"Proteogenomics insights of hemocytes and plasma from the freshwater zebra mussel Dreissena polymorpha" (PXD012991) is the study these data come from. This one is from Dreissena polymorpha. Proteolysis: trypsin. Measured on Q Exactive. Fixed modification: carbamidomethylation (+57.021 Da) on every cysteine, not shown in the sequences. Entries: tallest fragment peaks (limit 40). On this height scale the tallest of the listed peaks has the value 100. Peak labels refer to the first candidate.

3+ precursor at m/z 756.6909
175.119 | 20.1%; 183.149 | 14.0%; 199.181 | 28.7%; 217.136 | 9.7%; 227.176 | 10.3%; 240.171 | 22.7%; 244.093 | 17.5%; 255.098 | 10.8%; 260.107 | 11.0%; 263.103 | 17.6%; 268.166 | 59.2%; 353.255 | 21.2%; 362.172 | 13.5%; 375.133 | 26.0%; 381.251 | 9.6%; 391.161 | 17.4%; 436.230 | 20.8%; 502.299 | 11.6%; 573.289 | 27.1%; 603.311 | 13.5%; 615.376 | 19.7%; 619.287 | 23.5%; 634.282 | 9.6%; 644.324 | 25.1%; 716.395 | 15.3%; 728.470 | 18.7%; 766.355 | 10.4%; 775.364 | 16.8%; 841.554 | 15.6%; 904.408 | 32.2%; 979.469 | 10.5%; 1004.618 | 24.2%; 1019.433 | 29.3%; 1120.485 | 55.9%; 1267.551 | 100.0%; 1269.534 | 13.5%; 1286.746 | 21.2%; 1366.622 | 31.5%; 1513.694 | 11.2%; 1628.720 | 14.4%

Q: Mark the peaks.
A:
175.119 y1
199.181 internal LL-CO
227.176 internal LL
240.171 a3
244.093 internal QD
260.107 internal MQ
263.103 internal DF
268.166 b3
353.255 a4
362.172 internal DFV
375.133 internal MQD
381.251 b4
391.161 internal QDF
436.230 y3
573.289 y4
634.282 y10++
644.324 y5
775.364 y6
904.408 y7
1019.433 y8
1120.485 y9
1267.551 y10
1366.622 y11
1513.694 y12
1628.720 y13

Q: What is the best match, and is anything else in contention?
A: GPLLMQDFVFTDEMAHFNR
Reliability: confident, 99%
Other candidates: n/a

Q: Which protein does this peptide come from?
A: Catalase (DPMN_042143, A0A9D4HWP6), residues 45 to 63.

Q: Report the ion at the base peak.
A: m/z 1267.551 corresponds to y10, i.e. the last 10 residues (FTDEMAHFNR), charge 1+.

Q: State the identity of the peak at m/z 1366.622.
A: m/z 1366.622 = y11; the last 11 residues (VFTDEMAHFNR), charge 1+.